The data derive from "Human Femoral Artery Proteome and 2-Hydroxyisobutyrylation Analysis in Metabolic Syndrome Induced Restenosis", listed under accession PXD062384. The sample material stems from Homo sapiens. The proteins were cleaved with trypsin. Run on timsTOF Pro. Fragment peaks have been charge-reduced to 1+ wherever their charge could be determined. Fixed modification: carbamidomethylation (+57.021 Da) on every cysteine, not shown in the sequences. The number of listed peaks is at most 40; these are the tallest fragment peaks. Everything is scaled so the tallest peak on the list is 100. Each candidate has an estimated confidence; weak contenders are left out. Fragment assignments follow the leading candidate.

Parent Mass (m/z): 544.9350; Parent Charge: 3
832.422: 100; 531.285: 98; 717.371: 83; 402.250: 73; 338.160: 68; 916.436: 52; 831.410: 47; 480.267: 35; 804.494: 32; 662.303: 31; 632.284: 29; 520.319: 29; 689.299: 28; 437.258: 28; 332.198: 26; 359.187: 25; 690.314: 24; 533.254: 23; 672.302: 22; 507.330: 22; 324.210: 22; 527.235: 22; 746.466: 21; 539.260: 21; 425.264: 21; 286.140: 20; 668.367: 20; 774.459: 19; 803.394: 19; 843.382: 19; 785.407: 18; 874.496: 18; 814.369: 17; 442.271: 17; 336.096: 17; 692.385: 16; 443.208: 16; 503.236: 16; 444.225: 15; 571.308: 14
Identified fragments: b3-H2O 338.16 | y5²⁺ 359.19 | y3 402.25 | b4 503.24 | y4 531.29 | precursor-NH3³⁺ 539.26 | b5 632.28 | b6 689.30 | y5 717.37 | y6-NH3 814.37 | y6 831.41 | b8 916.44
Candidate peptides:
1) HAFFEGLNWENIR - secure
Modifications: none
Monoisotopic mass: 1631.7845 Da
Precursor error: -0.8 ppm
Share of listed intensity explained: 45%
Bonds covered: 7 of 12
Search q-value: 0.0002
Protein's organism: Homo sapiens
Residues the ladder does not order: H1-F4, N11-R13